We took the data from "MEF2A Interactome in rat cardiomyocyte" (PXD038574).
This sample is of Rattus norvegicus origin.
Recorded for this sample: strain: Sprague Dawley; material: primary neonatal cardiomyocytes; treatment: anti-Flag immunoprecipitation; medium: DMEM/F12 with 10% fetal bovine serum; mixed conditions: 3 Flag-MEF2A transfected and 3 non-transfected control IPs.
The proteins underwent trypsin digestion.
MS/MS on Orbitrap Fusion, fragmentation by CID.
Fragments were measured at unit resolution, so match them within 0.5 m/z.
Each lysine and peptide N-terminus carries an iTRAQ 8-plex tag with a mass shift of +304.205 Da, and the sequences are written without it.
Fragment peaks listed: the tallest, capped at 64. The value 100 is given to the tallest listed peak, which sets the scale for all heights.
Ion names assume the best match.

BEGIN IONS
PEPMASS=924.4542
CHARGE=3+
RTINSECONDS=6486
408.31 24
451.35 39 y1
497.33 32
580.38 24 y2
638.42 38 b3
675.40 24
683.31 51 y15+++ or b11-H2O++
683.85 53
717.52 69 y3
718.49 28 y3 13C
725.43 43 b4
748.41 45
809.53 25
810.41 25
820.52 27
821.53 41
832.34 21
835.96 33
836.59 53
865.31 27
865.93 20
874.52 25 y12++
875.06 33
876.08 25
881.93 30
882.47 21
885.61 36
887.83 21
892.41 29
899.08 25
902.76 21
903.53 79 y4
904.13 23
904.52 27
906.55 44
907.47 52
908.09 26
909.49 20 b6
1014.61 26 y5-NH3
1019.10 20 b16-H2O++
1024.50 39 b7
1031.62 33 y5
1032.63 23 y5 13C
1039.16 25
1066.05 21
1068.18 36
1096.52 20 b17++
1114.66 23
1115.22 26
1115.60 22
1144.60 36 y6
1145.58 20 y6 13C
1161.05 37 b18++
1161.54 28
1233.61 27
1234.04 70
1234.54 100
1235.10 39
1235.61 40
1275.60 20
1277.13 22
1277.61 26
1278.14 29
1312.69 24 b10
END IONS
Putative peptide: GFESPSDNSSAMLLQWHEK (prob. 99%)
Mods: only the fixed ones
Chemical formula: C108[13C]14H187N31[15N]2O38S
Calculated mass: 2770.3846 Da
Precursor error: -15.8 ppm
Bonds covered: 11 of 18